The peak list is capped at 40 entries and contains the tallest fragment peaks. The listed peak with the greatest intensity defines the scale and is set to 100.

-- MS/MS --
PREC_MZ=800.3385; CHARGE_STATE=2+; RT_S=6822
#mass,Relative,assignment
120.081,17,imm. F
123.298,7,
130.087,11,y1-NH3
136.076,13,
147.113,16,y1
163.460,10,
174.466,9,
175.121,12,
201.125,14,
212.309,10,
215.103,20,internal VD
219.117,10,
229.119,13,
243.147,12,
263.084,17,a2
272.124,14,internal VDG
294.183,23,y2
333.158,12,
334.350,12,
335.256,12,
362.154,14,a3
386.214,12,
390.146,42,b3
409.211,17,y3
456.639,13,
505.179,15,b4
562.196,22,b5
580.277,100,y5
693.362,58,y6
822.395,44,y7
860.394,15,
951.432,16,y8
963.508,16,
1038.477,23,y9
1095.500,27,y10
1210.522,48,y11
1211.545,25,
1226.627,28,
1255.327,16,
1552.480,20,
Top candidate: C(+39.99)FVDGSEEIGNDFK - likely
Precursor neutral mass: 1598.662 Da

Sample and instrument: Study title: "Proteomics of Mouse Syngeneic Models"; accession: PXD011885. In terms of species, the sample is from Mus musculus. Sample details: strain: RENCA; tumor type: renal cancer; extract: membrane-enriched fraction. The protein sample was treated with trypsin for digestion. Instrument used: Q Exactive. Fragmentation used: HCD.